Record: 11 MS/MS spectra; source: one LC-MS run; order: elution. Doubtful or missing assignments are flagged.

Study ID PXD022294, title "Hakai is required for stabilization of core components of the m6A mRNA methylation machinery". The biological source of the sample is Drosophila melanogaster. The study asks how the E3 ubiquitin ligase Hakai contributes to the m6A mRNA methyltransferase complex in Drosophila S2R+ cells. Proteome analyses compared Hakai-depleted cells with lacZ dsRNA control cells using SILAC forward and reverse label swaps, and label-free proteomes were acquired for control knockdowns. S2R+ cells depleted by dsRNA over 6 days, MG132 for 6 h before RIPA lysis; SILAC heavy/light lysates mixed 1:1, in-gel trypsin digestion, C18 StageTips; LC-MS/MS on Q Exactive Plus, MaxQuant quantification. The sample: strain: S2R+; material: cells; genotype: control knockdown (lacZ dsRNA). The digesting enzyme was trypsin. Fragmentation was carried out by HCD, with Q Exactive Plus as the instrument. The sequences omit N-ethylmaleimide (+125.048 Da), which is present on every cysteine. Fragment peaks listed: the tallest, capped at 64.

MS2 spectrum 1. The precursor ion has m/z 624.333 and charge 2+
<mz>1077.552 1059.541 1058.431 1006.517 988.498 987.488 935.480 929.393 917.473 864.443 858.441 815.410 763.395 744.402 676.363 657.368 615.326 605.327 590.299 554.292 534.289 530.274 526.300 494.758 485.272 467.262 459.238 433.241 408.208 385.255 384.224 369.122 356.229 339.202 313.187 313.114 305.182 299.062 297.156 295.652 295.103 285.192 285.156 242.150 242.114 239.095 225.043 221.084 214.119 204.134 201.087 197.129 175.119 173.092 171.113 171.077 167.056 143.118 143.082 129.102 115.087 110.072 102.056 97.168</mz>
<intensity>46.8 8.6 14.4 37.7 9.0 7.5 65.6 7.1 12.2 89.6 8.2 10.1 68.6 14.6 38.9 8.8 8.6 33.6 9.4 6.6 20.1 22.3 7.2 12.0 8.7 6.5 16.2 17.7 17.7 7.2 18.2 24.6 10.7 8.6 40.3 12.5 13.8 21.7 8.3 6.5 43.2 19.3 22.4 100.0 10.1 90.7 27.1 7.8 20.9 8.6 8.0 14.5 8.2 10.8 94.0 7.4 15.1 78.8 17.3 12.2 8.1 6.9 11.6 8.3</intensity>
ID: AVAAATSAATGATGK, 99%
Molecular formula: C51H90N16O20
Labelled peaks:
242.150 → b3
171.113 → b2
864.443 → y10
143.118 → a2
763.395 → y9
935.480 → y11
1077.552 → y13
313.187 → b4
676.363 → y8
1006.517 → y12
605.327 → y7
530.274 → y13-H2O^2
214.119 → internal AAA
534.289 → y6
285.192 → a4
384.224 → b5
433.241 → y5
143.082 → internal AA
459.238 → y11-H2O^2
305.182 → y3
917.473 → y11-H2O
129.102 → y1-H2O
494.758 → y12-H2O^2
173.092 → internal AT
356.229 → a5
988.498 → y12-H2O
485.272 → b6
1059.541 → y13-H2O
204.134 → y2
615.326 → precursor-H2O^2
115.087 → internal AA-CO
554.292 → b7-H2O
467.262 → b6-H2O

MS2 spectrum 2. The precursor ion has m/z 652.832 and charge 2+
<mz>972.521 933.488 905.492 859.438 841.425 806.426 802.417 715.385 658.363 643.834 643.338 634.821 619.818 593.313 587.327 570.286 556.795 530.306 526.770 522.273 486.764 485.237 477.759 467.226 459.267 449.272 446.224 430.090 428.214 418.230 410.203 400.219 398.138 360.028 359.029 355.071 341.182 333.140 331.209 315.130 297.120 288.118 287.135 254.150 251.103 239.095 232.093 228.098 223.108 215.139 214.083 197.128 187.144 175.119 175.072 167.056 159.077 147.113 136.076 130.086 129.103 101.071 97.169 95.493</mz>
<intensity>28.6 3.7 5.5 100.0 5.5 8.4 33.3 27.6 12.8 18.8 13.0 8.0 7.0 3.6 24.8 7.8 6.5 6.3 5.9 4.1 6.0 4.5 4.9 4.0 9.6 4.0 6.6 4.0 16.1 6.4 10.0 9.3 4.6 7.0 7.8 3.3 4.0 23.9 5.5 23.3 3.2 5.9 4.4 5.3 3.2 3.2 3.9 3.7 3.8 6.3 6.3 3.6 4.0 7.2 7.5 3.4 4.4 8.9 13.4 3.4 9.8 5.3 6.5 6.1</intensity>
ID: SSGTLGSGAGAGAGVR, 99%
Molecular formula: C51H89N19O21
Labelled peaks:
859.438 → y11
802.417 → y10
972.521 → y12
715.385 → y9
587.327 → y7
333.140 → b4
315.130 → b4-H2O
428.214 → b5-H2O
658.363 → y8
459.267 → y5
175.072 → b2
175.119 → y1
446.224 → b5
556.795 → y14-H2O^2
418.230 → a5
530.306 → y6
214.083 → b3-H2O
215.139 → internal TL
486.764 → y12^2
331.209 → y3
841.425 → y11-H2O
477.759 → y12-H2O^2
485.237 → b6-H2O
159.077 → internal GT
187.144 → internal TL-CO
232.093 → b3
197.128 → internal TL-H2O

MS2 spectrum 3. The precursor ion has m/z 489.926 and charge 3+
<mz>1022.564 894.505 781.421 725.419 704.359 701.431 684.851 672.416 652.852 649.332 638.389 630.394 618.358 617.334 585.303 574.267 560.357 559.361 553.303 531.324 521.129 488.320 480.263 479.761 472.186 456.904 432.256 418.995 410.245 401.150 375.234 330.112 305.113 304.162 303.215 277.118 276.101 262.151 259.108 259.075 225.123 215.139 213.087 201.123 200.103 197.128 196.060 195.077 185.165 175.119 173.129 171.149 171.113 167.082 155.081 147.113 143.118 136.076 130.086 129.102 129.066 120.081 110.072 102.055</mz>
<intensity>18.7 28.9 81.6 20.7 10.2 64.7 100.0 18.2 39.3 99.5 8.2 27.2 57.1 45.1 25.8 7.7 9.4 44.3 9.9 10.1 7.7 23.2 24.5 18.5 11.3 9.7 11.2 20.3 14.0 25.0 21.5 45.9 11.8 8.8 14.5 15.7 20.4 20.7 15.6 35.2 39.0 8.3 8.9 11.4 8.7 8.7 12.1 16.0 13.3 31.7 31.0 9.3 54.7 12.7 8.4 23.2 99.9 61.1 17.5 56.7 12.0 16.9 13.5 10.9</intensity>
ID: VAGAM[+15.9949]QLYSVERK, 99%
Molecular formula: C63H106N18O20S
Labelled peaks:
684.851 → y12^2
143.118 → a2
649.332 → y11^2
781.421 → y6
136.076 → imm Y
618.358 → y5
129.102 → y1-H2O
171.113 → b2
617.334 → y11-CH4SO^2
652.852 → y12-CH4SO^2
894.505 → y7
585.303 → y9^2
147.113 → y1
276.101 → internal M[+15.9949]Q
1022.564 → y8
130.086 → y1-NH3
303.215 → y2
129.066 → internal AG
432.256 → y3
102.055 → imm E
531.324 → y4
553.303 → y9-CH4SO^2
456.904 → y12^3
200.103 → internal AGA
574.267 → b6

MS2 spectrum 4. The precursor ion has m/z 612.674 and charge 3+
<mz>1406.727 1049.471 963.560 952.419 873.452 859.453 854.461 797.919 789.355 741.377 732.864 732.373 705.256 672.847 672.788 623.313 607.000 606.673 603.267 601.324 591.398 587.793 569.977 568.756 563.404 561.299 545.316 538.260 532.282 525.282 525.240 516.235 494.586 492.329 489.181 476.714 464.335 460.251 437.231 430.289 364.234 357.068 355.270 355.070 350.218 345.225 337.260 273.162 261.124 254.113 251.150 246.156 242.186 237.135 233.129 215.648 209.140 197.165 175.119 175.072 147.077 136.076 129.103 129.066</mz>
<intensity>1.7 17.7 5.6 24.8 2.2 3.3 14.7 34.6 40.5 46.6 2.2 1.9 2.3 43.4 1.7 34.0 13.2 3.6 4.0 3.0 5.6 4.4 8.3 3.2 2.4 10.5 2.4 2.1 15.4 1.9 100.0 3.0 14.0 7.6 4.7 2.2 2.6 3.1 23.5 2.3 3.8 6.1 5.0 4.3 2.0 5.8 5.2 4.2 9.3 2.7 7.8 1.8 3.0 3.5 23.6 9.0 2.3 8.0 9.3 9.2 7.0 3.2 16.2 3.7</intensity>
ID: KLLHVAVSDVNDDVRR, 99%
Molecular formula: C78H134N26O25
Labelled peaks:
741.377 → y13^2
672.847 → y12^2
797.919 → y14^2
623.313 → y11^2
437.231 → y7^2
532.282 → y14^3
854.461 → y15^2
494.586 → y13^3
607.000 → precursor-NH3^3
175.119 → y1
215.648 → y3^2
569.977 → y15^3
251.150 → internal LH
492.329 → b4
963.560 → b9
591.398 → b5
337.260 → b3-H2O
355.270 → b3
587.793 → y10^2
273.162 → y4^2
364.234 → internal LLH
606.673 → precursor-H2O^3
237.135 → internal HV
242.186 → b2
464.335 → a4
545.316 → y4
563.404 → a5
430.289 → y3
209.140 → internal HV-CO
732.864 → y13-NH3^2
873.452 → y7
538.260 → y9^2
350.218 → internal LHV
732.373 → y13-H2O^2
1406.727 → b13
Probable second peptide in the scan: SSPYCTDVAR [z=2] - b2 175.072, y2 246.156, y3 345.225, y4 460.251, y5 561.299, y6 789.355, y7 952.419, y8 1049.471

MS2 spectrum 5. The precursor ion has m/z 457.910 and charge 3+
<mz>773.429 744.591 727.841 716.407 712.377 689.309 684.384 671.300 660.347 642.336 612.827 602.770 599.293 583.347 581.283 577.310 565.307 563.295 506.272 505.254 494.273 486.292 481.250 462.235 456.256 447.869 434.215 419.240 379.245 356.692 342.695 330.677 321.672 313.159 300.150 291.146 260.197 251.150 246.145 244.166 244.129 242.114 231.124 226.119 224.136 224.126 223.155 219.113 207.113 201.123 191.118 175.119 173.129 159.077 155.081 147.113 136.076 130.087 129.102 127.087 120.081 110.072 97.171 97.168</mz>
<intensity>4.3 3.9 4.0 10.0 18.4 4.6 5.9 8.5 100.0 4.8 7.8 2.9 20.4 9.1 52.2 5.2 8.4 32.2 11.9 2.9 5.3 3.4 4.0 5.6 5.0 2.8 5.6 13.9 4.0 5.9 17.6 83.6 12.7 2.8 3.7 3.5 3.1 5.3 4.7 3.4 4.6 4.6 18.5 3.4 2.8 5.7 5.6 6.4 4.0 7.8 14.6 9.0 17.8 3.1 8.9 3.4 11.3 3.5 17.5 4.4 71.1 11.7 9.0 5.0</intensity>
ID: FADKHIPGSPFR, 99%
Molecular formula: C64H94N18O16
Labelled peaks:
660.347 → y6
330.677 → y6^2
120.081 → imm F
581.283 → b5-H2O
563.295 → y5
599.293 → b5
712.377 → b6
191.118 → a2
419.240 → y3
321.672 → y6-H2O^2
506.272 → y4
110.072 → imm H
175.119 → y1
155.081 → internal PG
612.827 → y11^2
219.113 → b2
684.384 → a6
356.692 → b6^2
462.235 → b4
223.155 → internal HI-CO
251.150 → internal HI
494.273 → internal DKHI
577.310 → y10^2
642.336 → y6-H2O
242.114 → internal PGS
244.129 → internal DK
127.087 → internal PG-CO
773.429 → y7
379.245 → internal KHI
300.150 → b5^2
291.146 → b5-H2O^2

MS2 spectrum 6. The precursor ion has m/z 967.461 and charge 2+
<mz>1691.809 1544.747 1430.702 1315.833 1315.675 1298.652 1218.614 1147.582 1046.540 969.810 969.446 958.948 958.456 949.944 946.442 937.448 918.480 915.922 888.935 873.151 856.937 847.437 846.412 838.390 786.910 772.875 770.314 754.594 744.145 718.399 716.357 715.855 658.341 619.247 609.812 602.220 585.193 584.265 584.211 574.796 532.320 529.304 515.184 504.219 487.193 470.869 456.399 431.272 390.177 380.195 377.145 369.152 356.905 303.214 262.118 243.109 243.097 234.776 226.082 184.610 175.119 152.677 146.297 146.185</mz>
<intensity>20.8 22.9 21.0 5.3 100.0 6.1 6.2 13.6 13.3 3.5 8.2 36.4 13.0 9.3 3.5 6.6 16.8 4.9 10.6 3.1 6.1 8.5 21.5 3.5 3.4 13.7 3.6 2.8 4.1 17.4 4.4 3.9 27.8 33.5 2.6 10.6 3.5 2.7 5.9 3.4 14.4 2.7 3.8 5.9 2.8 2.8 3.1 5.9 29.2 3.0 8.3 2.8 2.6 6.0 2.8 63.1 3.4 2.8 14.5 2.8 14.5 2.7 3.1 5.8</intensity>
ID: NQFNDPATQAEWTQKR, 99%
Molecular formula: C83H124N26O28
Labelled peaks:
1315.675 → y11
243.109 → b2
958.948 → precursor-NH3^2
619.247 → b5
390.177 → b3
658.341 → y11^2
1544.747 → y13
846.412 → y14^2
1430.702 → y12
1691.809 → y14
718.399 → y5
918.480 → y7
226.082 → b2-NH3
175.119 → y1
532.320 → y4
772.875 → y13^2
1147.582 → y9
1046.540 → y8
958.456 → precursor-H2O^2
602.220 → b5-NH3
847.437 → y6
377.145 → internal FND
1218.614 → y10
1298.652 → y11-NH3
303.214 → y2
504.219 → b4
431.272 → y3
716.357 → y12^2 iso1
715.855 → y12^2
770.314 → b7-NH3
487.193 → b4-NH3
262.118 → internal FN
609.812 → y10^2

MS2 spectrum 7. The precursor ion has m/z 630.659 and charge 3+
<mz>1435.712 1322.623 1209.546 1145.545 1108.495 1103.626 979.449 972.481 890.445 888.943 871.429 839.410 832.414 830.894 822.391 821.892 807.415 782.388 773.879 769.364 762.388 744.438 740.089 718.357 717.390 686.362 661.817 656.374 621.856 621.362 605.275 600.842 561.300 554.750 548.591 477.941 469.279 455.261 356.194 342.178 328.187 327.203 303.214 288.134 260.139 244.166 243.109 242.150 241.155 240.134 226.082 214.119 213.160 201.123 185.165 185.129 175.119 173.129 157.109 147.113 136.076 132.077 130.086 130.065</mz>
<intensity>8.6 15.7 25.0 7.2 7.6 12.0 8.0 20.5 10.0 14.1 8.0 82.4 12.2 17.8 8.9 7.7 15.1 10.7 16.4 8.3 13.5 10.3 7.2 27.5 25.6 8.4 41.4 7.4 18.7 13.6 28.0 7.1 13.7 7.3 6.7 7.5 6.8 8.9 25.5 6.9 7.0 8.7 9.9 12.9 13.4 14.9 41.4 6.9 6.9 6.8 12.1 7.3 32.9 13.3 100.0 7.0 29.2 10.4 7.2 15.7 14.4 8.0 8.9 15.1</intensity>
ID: IVNQLLTEM[+15.9949]DGVEERK, 99%
Molecular formula: C79H136N22O29S
Labelled peaks:
185.165 → a2
839.410 → y14^2
243.109 → internal NQ
661.817 → y11^2
213.160 → b2
605.275 → y10^2
718.357 → y12^2
717.390 → y6
356.194 → internal NQL
1209.546 → y10
830.894 → y14-NH3^2
773.879 → y13-NH3^2
1322.623 → y11
147.113 → y1
807.415 → y14-CH4SO^2
888.943 → y15^2
561.300 → y4
832.414 → y7
782.388 → y13^2
303.214 → y2
455.261 → b4
130.086 → y1-NH3
327.203 → b3
1435.712 → y12
686.362 → y12-CH4SO^2
979.449 → y8
1108.495 → y9
554.750 → y9^2
214.119 → internal VN
1145.545 → y10-CH4SO
242.150 → internal QL
342.178 → internal VNQ
469.279 → internal NQLL

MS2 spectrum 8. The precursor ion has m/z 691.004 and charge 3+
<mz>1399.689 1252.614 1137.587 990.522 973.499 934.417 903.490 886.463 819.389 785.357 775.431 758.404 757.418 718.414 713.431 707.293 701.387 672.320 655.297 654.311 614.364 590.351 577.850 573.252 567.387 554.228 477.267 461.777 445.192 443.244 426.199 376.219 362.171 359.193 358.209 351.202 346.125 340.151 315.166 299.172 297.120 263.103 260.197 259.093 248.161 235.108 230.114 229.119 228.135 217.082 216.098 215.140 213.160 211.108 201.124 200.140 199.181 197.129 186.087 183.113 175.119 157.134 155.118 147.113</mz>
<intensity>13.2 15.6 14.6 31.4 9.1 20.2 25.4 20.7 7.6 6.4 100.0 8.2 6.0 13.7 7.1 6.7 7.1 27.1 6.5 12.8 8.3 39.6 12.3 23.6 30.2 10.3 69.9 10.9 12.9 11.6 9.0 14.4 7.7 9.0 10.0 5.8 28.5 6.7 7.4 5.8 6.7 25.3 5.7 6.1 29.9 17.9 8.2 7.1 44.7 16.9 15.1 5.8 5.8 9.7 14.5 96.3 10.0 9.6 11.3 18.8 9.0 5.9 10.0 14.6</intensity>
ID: NLSEEVFDFSQGQITQTK, 99%
Molecular formula: C90H139N23O33
Labelled peaks:
775.431 → y7
200.140 → a2
477.267 → y4
228.135 → b2
590.351 → y5
990.522 → y9
248.161 → y2
346.125 → internal SEE
672.320 → b6
903.490 → y8
263.103 → internal FD
573.252 → b5
886.463 → y8-NH3
934.417 → b8
183.113 → internal LS-H2O
235.108 → internal FS
217.082 → internal SE
1252.614 → y11
216.098 → internal SQ
147.113 → y1
1137.587 → y10
201.124 → internal LS
376.219 → y3
718.414 → y6
1399.689 → y12
445.192 → internal SEEV
654.311 → b6-H2O
443.244 → y8-H2O^2
186.087 → internal QG
358.209 → y3-H2O
211.108 → b2-NH3
197.129 → internal IT-H2O
973.499 → y9-NH3
359.193 → y3-NH3
426.199 → b4-H2O
230.114 → internal TQ
758.404 → y7-NH3
362.171 → internal VFD
819.389 → b7
315.166 → b3
701.387 → y6-NH3
229.119 → internal EV
655.297 → b6-NH3
259.093 → internal EE
757.418 → y7-H2O
215.140 → internal IT
299.172 → internal GQI

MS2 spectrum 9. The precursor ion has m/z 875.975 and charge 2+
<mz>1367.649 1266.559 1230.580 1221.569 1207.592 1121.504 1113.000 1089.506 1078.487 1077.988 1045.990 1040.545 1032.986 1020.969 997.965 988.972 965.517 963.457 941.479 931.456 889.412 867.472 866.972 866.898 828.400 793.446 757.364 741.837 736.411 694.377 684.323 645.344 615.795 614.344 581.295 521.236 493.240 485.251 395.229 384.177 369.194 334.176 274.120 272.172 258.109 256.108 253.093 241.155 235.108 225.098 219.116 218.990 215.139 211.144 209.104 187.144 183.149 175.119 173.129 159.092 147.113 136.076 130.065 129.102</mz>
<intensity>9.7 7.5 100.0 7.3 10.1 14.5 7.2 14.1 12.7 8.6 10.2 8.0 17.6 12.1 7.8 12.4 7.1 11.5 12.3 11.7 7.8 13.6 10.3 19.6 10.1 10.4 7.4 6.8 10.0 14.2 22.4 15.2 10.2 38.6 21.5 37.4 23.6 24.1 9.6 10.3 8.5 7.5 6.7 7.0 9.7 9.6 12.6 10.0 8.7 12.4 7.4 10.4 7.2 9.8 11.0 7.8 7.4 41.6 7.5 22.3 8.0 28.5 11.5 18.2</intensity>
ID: [-17.0265]-QLVAEGLVLAEQRGER, 90%
Molecular formula: C75H127N23O25
Labelled peaks:
175.119 → y1
614.344 → y11^2
485.251 → internal AEQR
581.295 → b6
645.344 → y5
694.377 → b7
867.472 → precursor-H2O^2 iso1
941.479 → y8-NH3
793.446 → b8
866.972 → precursor-H2O^2
828.400 → y7-NH3
258.109 → internal AEG
395.229 → b4
1040.545 → y9-NH3
757.364 → y6-NH3

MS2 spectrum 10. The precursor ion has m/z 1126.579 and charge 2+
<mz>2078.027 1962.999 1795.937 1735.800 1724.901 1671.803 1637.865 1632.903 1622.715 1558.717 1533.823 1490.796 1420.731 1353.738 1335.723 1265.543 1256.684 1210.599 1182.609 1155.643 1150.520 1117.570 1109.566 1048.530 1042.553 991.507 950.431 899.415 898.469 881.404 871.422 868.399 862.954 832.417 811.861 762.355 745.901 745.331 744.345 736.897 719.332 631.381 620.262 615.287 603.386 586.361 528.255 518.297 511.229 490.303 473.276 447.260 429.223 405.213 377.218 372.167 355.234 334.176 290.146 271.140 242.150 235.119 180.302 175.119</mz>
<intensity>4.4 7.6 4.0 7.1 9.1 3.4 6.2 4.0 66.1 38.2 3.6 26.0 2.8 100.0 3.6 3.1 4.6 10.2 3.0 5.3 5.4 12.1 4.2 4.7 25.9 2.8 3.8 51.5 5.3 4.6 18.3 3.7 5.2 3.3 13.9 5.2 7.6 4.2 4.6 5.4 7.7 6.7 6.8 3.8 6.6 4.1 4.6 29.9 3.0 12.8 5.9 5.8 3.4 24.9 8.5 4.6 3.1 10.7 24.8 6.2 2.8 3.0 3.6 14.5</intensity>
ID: GVNWASFHPTLPLIVSGADDR, 99%
Molecular formula: C102H154N28O30
Labelled peaks:
1353.738 → y13
899.415 → b8
1490.796 → y14
1042.553 → y10
290.146 → y2
871.422 → a8
175.119 → y1
1117.570 → precursor-H2O^2
1210.599 → b11
1724.901 → y16
719.332 → y7
1962.999 → b19
745.901 → y14^2
620.262 → y6
271.140 → b3
1637.865 → y15
736.897 → y14-H2O^2
898.469 → y17^2
1155.643 → y11
862.954 → y16^2
762.355 → b7
1048.530 → y19^2
372.167 → internal NWA
1256.684 → y12
881.404 → b8-H2O
528.255 → b5
744.345 → b7-H2O
2078.027 → b20
745.331 → b7-NH3
1632.903 → b15
1795.937 → y17
615.287 → b6
1335.723 → y13-H2O
1533.823 → b14
832.417 → y8
511.229 → b5-NH3
235.119 → internal HP
1182.609 → a11
1420.731 → b13
991.507 → y18^2
Probable second peptide in the scan: AIGYLIPLM[+15.9949]DAEYANYYTR [z=2] - b3 242.150, b4 405.213, b5 518.297, b6 631.381, y7 950.431, y9 1150.520, y10 1265.543, y13 1622.715, y14 1735.800

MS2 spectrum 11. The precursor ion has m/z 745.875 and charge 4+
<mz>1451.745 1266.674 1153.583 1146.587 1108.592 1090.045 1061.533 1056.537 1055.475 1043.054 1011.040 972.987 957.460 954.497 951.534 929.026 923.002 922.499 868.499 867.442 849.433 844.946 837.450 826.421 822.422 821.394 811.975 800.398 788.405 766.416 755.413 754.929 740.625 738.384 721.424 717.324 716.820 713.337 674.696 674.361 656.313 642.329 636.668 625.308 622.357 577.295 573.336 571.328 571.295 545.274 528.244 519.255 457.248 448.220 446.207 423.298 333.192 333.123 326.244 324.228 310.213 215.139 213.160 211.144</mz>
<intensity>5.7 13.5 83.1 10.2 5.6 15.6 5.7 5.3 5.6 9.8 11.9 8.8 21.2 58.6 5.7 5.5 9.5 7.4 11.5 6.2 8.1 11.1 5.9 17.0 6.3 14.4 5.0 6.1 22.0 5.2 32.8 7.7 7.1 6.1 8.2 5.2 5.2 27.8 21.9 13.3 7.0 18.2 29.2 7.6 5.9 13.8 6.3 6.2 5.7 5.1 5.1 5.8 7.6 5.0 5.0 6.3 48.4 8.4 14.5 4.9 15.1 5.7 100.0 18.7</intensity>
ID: STNGDTLLGGEDFDNHIVNFLVAEFKK, 60%
Labelled peaks:
1090.045 → y19^2
1146.587 → y20^2
721.424 → y6
622.357 → y5
837.450 → y14^2
1061.533 → y18^2
Probable second peptide in the scan: IVLPLVMNALPVM[+15.9949]LGHADWK [z=3] - b2 213.160, b3 326.244, y2 333.192, b4 423.298, y3 448.220, y4 519.255, y5 656.313, y6 713.337, y7 826.421